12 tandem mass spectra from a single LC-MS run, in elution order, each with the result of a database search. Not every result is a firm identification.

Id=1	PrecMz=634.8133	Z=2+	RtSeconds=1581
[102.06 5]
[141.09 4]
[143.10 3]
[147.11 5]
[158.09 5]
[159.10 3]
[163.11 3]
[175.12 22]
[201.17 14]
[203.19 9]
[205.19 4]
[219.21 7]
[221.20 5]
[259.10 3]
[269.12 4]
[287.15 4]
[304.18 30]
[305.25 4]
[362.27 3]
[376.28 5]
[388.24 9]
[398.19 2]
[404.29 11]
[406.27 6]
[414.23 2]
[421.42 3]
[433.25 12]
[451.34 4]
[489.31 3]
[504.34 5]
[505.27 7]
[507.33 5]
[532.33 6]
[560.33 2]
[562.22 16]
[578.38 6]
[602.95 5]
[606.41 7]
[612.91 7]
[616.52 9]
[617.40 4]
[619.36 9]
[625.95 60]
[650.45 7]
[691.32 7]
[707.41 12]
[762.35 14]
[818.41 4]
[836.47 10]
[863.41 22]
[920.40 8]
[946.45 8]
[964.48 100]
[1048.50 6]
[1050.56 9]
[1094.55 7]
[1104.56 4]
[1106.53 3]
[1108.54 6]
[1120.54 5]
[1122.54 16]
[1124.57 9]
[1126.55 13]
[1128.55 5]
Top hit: [iTRAQ8plex]-TTAEEEER - near certain
Chemical formula: C44[13C]7H85N14[15N]O22 | Matched intensity: 40% | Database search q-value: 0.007 | Measured neutral mass: 1267.612 Da
Identified fragments: y1-NH3 (158.09); y1 (175.12); y2-NH3 (287.15); y2 (304.18); b1 (406.27); y3 (433.25); b2-H2O (489.31); b2 (507.33); b3-H2O (560.33); y4 (562.22); b3 (578.38); prec-H2O++ (625.95); y5 (691.32); b4 (707.41); y6 (762.35); b5-H2O (818.41); b5 (836.47); y7 (863.41); b7 (1094.55)

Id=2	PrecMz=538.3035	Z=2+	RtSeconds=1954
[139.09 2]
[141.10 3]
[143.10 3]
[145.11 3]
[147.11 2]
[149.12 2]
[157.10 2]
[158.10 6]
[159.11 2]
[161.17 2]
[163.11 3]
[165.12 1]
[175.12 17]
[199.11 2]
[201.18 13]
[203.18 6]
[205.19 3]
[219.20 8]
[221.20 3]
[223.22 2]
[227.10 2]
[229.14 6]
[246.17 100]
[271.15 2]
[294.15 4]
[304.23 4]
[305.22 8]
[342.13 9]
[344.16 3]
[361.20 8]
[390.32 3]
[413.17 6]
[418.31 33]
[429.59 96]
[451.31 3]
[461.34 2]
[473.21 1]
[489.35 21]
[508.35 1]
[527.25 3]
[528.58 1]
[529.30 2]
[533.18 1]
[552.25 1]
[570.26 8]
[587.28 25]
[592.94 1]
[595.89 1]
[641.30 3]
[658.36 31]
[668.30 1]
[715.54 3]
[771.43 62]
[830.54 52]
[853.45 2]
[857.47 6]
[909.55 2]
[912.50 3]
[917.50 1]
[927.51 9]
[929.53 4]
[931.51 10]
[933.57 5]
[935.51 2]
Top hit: [iTRAQ8plex]-LAPEDAR - likely
Measured neutral mass: 1074.592 Da
Identified fragments: y1-NH3 (158.10); y1 (175.12); y2-NH3 (229.14); y2 (246.17); y5++ (294.15); y3-NH3 (344.16); y3 (361.20); a1 (390.32); b1 (418.31); a2 (461.34); b2 (489.35); prec-H2O++ (529.30); y5-NH3 (570.26); y5 (587.28); y6-NH3 (641.30); y6 (658.36); b4 (715.54); b5 (830.54)

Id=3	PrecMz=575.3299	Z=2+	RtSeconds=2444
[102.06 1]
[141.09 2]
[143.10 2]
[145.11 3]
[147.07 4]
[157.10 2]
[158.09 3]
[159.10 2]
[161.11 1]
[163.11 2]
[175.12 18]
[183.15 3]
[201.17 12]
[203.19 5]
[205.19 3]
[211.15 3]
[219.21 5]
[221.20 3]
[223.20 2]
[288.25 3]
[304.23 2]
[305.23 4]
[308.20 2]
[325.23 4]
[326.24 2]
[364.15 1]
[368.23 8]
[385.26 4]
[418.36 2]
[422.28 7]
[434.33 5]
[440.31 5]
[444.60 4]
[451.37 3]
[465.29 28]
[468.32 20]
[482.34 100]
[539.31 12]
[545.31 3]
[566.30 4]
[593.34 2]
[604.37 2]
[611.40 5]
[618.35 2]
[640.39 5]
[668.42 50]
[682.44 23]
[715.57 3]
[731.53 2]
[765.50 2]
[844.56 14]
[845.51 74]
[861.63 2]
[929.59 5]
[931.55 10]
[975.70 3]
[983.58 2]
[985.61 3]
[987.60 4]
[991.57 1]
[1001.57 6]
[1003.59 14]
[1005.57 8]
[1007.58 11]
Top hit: [iTRAQ8plex]-YAEPPIR - very likely
Chemical formula: C46[13C]7H84N13[15N]O14 | Matched intensity: 69% | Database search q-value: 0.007 | Measured neutral mass: 1148.645 Da
Identified fragments: y1-NH3 (158.09); y1 (175.12); y2 (288.25); y3-NH3 (368.23); y3 (385.26); a1 (440.31); y4-NH3 (465.29); b1 (468.32); y4 (482.34); b2 (539.31); y5-H2O (593.34); y5 (611.40); a3 (640.39); b3 (668.42); y6 (682.44); b4 (765.50); b5-H2O (844.56); b5-NH3 (845.51); b6 (975.70)

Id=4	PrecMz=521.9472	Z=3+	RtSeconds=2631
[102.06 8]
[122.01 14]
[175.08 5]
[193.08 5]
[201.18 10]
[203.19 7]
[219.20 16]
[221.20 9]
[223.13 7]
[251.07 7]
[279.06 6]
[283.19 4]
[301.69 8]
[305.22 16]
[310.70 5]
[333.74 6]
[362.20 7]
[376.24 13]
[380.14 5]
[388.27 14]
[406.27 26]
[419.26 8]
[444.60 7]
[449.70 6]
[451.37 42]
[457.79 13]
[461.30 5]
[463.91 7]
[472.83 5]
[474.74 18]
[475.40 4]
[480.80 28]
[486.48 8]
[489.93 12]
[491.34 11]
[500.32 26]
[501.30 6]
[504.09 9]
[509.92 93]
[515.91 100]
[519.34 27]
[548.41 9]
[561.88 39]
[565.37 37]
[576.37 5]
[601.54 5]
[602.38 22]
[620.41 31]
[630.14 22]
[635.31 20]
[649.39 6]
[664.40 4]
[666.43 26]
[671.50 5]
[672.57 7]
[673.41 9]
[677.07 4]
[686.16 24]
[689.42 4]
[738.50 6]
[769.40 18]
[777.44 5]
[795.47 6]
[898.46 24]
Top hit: [iTRAQ8plex]-TITC[Methylthio]ETNK[iTRAQ8plex] - near certain
Chemical formula: C51[13C]14H114N16[15N]2O21S2 | Matched intensity: 46% | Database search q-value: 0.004 | Measured neutral mass: 1562.820 Da
Identified fragments: y2++ (283.19); y3++ (333.74); b4-H2O++ (376.24); b1 (406.27); b5++ (449.70); y1 (451.37); y5++ (472.83); a2 or b6-H2O++ (491.34); b6++ (500.32); prec-H2O+++ (515.91); b2 (519.34); b7-H2O++ or y2-NH3 (548.41); y2 (565.37); b3-H2O (602.38); b3 (620.41); y3-NH3 (649.39); y3 (666.43); b4 (769.40); y4-H2O (777.44); y4 (795.47); b5 (898.46)

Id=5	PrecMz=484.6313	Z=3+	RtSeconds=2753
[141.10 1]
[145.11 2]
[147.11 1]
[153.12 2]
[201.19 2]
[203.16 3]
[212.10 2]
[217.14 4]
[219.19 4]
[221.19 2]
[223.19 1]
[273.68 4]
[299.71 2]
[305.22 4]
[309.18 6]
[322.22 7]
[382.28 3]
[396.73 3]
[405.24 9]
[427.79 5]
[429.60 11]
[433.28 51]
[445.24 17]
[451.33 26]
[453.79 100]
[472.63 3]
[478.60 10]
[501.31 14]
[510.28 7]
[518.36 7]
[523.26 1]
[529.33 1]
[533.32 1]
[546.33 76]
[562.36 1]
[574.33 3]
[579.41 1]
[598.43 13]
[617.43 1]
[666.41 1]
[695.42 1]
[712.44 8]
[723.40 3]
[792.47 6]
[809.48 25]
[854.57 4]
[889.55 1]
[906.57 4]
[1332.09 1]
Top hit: [iTRAQ8plex]-QLPPNFK[iTRAQ8plex] - near certain
Chemical formula: C54[13C]14H110N16[15N]2O16 | Matched intensity: 85% | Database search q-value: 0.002 | Measured neutral mass: 1450.872 Da
Identified fragments: b2++ (273.68); y2++ (299.71); b3++ (322.22); a1 or y4++ (405.24); b5++ (427.79); b1 (433.28); y5-NH3++ or y5-H2O++ (445.24); y1 (451.33); y5++ (453.79); prec-H2O+++ (478.60); b6++ (501.31); y6++ (510.28); a2 (518.36); b2 (546.33); y2 (598.43); y3 (712.44); b4-NH3 (723.40); y4-NH3 (792.47); y4 (809.48); b5 (854.57); y5 (906.57)

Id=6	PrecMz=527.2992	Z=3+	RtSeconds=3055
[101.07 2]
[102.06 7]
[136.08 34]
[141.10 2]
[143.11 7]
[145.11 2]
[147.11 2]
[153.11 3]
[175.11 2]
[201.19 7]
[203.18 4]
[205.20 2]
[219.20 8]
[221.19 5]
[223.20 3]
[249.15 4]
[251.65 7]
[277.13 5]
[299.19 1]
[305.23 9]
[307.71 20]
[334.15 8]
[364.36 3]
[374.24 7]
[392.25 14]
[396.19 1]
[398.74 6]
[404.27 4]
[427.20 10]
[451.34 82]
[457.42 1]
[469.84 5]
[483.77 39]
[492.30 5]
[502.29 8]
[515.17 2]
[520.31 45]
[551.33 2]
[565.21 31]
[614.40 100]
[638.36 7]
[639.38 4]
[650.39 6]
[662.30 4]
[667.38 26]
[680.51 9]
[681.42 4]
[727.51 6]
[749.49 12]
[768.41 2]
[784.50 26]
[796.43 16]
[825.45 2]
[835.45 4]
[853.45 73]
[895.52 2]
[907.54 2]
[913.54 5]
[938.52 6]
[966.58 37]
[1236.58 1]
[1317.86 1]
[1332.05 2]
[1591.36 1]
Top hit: [iTRAQ8plex]-SQFEGLYK[iTRAQ8plex] - near certain
Chemical formula: C59[13C]14H114N16[15N]2O20 | Matched intensity: 78% | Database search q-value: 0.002 | Measured neutral mass: 1578.876 Da
Identified fragments: immonium Y (136.08); y2++ (307.71); b3++ (334.15); b1 (392.25); b4++ (398.74); b5++ (427.20); y1 (451.34); b6++ (483.77); a2 (492.30); b2-H2O (502.29); b2 (520.31); b7++ (565.21); y2 (614.40); b3-NH3 (650.39); b3 (667.38); y3 (727.51); y4 (784.50); b4 (796.43); b5-H2O (835.45); b5 (853.45); y5 (913.54); b6 (966.58)

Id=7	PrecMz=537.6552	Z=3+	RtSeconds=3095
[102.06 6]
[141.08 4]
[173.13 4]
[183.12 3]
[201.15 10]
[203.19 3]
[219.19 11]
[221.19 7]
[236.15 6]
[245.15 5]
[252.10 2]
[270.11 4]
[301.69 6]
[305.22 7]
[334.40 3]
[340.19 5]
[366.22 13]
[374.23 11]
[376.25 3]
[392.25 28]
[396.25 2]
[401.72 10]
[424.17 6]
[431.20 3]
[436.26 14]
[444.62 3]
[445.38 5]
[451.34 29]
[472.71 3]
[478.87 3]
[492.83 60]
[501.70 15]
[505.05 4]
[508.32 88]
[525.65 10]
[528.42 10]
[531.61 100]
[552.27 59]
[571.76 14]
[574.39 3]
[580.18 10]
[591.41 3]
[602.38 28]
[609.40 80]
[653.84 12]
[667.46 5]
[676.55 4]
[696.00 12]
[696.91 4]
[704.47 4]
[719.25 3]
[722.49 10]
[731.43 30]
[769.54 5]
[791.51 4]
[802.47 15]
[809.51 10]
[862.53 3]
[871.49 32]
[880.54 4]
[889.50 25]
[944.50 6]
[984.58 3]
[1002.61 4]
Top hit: [iTRAQ8plex]-SPLEASLTGK[iTRAQ8plex] - near certain
Chemical formula: C57[13C]14H123N17[15N]2O22 | Matched intensity: 78% | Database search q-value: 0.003 | Measured neutral mass: 1609.944 Da
Identified fragments: y3++ (305.22); b4++ (366.22); b1 (392.25); b5++ (401.72); b6-H2O++ (436.26); b6++ (445.38); y1 (451.34); b7-H2O++ (492.83); b7++ (501.70); y2 (508.32); prec-H2O+++ (531.61); b8++ (552.27); b9-H2O++ (571.76); a3 (574.39); y3-H2O (591.41); b3 (602.38); y3 (609.40); y4-H2O (704.47); y4 (722.49); b4 (731.43); y5-H2O (791.51); b5 (802.47); y5 (809.51); y6-H2O (862.53); b6-H2O (871.49); y6 (880.54); b6 (889.50); b7-H2O (984.58); b7 (1002.61)

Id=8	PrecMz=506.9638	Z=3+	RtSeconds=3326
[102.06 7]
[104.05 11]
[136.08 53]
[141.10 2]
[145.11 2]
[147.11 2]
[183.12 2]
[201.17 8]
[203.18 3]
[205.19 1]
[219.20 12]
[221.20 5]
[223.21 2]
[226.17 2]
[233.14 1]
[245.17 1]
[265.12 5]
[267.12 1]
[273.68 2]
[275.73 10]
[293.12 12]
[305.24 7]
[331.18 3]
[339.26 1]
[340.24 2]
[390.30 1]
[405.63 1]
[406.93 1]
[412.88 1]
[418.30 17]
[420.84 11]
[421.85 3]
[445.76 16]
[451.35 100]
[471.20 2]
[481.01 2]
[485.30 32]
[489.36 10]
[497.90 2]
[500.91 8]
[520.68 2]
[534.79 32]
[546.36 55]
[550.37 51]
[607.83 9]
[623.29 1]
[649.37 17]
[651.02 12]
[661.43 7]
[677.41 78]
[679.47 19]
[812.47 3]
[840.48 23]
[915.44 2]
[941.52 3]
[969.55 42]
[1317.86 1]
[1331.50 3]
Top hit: [iTRAQ8plex]-LAGMYEVK[iTRAQ8plex] - very likely
Chemical formula: C55[13C]14H115N15[15N]2O18S | Matched intensity: 79% | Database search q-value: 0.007 | Measured neutral mass: 1517.870 Da
Identified fragments: immonium M (104.05); immonium Y (136.08); b3++ (273.68); y2++ (275.73); y3++ (340.24); b1 (418.30); b5++ (420.84); y1 (451.35); b6++ (485.30); b2 (489.36); prec-H2O+++ (500.91); b7++ (534.79); b3 (546.36); y2 (550.37); y3-H2O (661.43); b4 (677.41); y3 (679.47); a5 (812.47); b5 (840.48); a6 (941.52); b6 (969.55)

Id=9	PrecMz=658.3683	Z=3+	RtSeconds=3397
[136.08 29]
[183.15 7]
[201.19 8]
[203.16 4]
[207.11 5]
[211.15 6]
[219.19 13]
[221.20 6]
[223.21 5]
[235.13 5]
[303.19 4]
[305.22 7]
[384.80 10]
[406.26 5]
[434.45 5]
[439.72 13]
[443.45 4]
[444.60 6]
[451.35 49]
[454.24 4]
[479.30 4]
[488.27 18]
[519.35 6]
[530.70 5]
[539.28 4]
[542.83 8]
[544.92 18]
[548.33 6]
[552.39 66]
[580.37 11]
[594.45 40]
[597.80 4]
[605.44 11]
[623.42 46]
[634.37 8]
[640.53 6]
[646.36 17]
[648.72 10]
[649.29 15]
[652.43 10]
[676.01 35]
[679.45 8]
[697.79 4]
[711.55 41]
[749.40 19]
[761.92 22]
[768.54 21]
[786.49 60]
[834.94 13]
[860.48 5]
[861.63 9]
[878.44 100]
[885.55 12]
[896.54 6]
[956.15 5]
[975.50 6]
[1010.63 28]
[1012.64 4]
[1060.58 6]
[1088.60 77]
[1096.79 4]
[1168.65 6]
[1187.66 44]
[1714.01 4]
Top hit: [iTRAQ8plex]-TLDDEPLVYATK[iTRAQ8plex] - near certain
Chemical formula: C75[13C]14H145N19[15N]2O28 | Matched intensity: 74% | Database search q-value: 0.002 | Measured neutral mass: 1972.083 Da
Identified fragments: immonium Y (136.08); b1 (406.26); b5++ (439.72); y5++ (443.45); y1 (451.35); b6-H2O++ (479.30); b6++ (488.27); b2 (519.35); y7-H2O++ (539.28); b7++ (544.92); y7++ (548.33); y2 (552.39); b8++ (594.45); y3-H2O (605.44); y3 (623.42); b3 (634.37); prec-H2O+++ (652.43); b9++ (676.01); b10++ (711.55); b4 (749.40); b11++ (761.92); y4-H2O (768.54); y4 (786.49); b5-H2O (860.48); b5 (878.44); y5 (885.55); b6 (975.50); b7 (1088.60); b8 (1187.66)

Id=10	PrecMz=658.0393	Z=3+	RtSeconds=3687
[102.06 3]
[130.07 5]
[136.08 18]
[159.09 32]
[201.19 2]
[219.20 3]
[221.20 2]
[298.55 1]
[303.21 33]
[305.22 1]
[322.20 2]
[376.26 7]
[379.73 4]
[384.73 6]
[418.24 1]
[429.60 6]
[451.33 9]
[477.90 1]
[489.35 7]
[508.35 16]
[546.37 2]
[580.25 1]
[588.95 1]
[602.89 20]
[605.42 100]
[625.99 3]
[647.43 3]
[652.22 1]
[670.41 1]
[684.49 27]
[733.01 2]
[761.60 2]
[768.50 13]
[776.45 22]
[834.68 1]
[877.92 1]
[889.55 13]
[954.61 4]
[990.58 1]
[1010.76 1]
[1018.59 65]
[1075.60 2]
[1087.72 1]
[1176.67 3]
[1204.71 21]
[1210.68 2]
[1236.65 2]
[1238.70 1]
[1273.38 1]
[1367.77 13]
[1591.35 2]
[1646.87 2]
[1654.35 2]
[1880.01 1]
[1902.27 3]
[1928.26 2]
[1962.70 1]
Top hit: [iTRAQ8plex]-AIGTEIEWYPGK[iTRAQ8plex] - near certain
Chemical formula: C78[13C]14H142N20[15N]2O25 | Matched intensity: 86% | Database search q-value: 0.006 | Measured neutral mass: 1971.096 Da
Identified fragments: immonium Y (136.08); immonium W (159.09); y3++ (303.21); b1 (376.26); y4++ (384.73); y1 (451.33); b2 (489.35); y2 (508.35); b3 (546.37); b8++ (602.89); y3 (605.42); b4 (647.43); b9++ (684.49); y4 (768.50); b5 (776.45); b6 (889.55); y5 (954.61); b7 (1018.59); a8 (1176.67); b8 (1204.71); b9 (1367.77)

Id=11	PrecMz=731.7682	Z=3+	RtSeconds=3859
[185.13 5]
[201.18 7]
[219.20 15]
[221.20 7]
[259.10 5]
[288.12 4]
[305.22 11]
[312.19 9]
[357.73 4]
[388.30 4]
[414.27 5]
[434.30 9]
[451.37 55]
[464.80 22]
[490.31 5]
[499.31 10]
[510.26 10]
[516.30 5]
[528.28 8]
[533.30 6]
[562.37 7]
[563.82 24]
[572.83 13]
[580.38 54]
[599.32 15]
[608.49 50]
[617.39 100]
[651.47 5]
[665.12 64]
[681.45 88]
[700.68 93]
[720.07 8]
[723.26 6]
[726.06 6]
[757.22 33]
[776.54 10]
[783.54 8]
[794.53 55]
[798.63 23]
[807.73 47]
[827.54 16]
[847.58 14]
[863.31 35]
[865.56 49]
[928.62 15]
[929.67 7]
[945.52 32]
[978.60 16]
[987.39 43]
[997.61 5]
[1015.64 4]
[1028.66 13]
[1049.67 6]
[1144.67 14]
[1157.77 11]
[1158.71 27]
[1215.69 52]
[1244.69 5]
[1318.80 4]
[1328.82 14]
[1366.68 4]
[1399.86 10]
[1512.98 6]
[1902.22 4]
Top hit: [Acetyl]-AAK[iTRAQ8plex]PLTSEAIALTEK[iTRAQ8plex] - near certain
Chemical formula: C84[13C]14H169N23[15N]2O30 | Matched intensity: 81% | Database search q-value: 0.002 | Measured neutral mass: 2192.283 Da
Identified fragments: b2 (185.13); b4++ (357.73); b5++ (414.27); y1-NH3 (434.30); y1 (451.37); b6++ (464.80); y6++ (490.31); b7-H2O++ (499.31); y7-H2O++ (516.30); y2-H2O (562.37); b8-H2O++ (563.82); b8++ (572.83); y2 (580.38); b9-H2O++ or b3-H2O (599.32); b9++ (608.49); b3 (617.39); b10++ (665.12); y3 (681.45); b11++ (700.68); prec-H2O+++ (726.06); b12++ (757.22); y4-H2O (776.54); y4 (794.53); b13-H2O++ (798.63); b13++ (807.73); b5 (827.54); y5-H2O (847.58); b14-H2O++ (863.31); y5 (865.56); b6 (928.62); b6 isotope (929.67); y6 (978.60); b7-H2O (997.61); b7 (1015.64); y7 (1049.67); b8 (1144.67); b9 (1215.69); b10 (1328.82); y10 (1366.68); b11 (1399.86); b12 (1512.98)

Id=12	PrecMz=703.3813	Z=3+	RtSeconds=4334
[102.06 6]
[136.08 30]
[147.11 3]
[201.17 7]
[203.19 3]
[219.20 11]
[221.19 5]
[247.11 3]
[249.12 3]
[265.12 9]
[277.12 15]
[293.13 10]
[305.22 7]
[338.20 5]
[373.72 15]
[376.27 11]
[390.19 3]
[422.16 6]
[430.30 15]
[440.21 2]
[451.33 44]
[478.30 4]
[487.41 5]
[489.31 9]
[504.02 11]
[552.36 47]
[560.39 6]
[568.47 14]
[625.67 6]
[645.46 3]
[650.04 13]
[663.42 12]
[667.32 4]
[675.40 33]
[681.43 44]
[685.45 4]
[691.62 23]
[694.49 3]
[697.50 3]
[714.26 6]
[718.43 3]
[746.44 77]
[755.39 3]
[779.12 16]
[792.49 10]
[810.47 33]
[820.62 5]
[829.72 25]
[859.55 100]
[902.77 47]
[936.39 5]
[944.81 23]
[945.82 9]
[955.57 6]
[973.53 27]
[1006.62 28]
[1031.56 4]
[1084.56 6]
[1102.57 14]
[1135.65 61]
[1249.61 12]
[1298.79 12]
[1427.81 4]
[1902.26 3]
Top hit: [iTRAQ8plex]-ALADAIFEYEETK[iTRAQ8plex] - near certain
Chemical formula: C82[13C]14H150N20[15N]2O30 | Matched intensity: 79% | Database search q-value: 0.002 | Measured neutral mass: 2107.122 Da
Identified fragments: immonium Y (136.08); y2++ (277.12); b4++ (338.20); b5++ (373.72); b1 (376.27); b6++ (430.30); y1 (451.33); y5++ (487.41); b2 (489.31); b7++ (504.02); y2 (552.36); b3 (560.39); b8++ (568.47); y7++ (625.67); b9++ (650.04); y3-H2O (663.42); b4 (675.40); y3 (681.43); prec-H2O+++ (697.50); b10++ (714.26); a5 (718.43); b5 (746.44); b11++ (779.12); y4-H2O (792.49); y4 (810.47); b12-H2O++ (820.62); b12++ (829.72); b6 (859.55); y5-H2O (955.57); y5 (973.53); b7 (1006.62); y6-H2O (1084.56); y6 (1102.57); b8 (1135.65); y7 (1249.61); b9 (1298.79); b10 (1427.81)

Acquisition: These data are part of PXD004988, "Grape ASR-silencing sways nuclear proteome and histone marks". This one is from Vitis vinifera. Nuclei isolated; sequential NaCl, H2SO4 and SDS nuclear protein extraction; trypsin digestion; iTRAQ 8-plex labelling; SCX fractionation into 8 master fractions; nano-LC C18 on LTQ-Orbitrap Velos with CID and HCD data-dependent acquisition. Conditions of this sample: strain: 41B embryogenic cell line; material: nuclei of embryogenic suspension cells; medium: half-strength MS medium with glycerol, maltose and naphthoxyacetic acid; extract: NaCl fraction (nucleosolic proteins); itraq mix: wild type (4 channels) and VvMSA-RNAi (4 channels). Protease for the digest: trypsin. Measured on LTQ Orbitrap Velos. Expect fragment mass errors of up to 0.5 m/z.